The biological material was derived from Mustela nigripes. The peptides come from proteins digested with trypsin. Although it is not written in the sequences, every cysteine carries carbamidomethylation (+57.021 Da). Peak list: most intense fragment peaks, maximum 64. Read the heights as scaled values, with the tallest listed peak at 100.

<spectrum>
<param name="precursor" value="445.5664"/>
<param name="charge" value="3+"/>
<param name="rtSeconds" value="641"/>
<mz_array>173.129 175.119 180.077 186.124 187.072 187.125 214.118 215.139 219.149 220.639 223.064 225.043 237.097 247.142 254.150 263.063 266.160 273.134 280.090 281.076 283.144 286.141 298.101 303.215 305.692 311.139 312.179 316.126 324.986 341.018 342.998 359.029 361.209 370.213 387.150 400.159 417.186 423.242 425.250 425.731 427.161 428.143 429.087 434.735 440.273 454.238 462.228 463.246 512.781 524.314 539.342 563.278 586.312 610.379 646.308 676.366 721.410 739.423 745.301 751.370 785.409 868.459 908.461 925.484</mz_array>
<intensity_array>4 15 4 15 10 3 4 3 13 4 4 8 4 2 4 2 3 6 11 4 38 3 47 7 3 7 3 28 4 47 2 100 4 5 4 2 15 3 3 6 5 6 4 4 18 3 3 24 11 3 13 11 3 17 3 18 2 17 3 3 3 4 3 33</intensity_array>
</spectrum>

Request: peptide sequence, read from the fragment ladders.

The precursor m/z of 445.5664 at charge 3+ translates to a neutral mass of 1333.677 Da.

Stepping through the y ions from the C-terminus, beginning from water plus a proton (19.018):
y1 175.119: +156.101 = R
y2 303.215: +128.096 = K
y3 440.273: +137.058 = H
y4 539.342: +99.069 = V
y5 610.379: +71.037 = A
y6 739.423: +129.044 = E
y7 868.459: +129.036 = E
y8 925.484: +57.025 = G
From the last y ion to the whole peptide (MH+): 409.20 = a stretch that the mass alone does not identify

From these steps alone: <409.20>GEEAVHKR.

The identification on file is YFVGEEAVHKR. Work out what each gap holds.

409.20: YFV, 409.200 by calculation
Its calculated mass is 1333.678 Da, and the precursor gives 1333.677.

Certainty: 0.99
Labelled peaks: 283.144 = a2 | 925.484 = y8 | 463.246 = y8(2+) | 440.273 = y3 | 610.379 = y5 | 739.423 = y6 | 175.119 = y1 | 539.342 = y4 | 512.781 = y9(2+) | 303.215 = y2 | 311.139 = b2 | 425.731 = y7-H2O(2+) | 370.213 = y6(2+) | 868.459 = y7 | 387.150 = internal GEEA | 361.209 = y6-H2O(2+) | 220.639 = y3(2+) | 434.735 = y7(2+) | 908.461 = y8-NH3 | 305.692 = y5(2+) | 423.242 = y3-NH3 | 454.238 = y8-H2O(2+) | 586.312 = y10(2+) | 286.141 = internal VGE | 721.410 = y6-H2O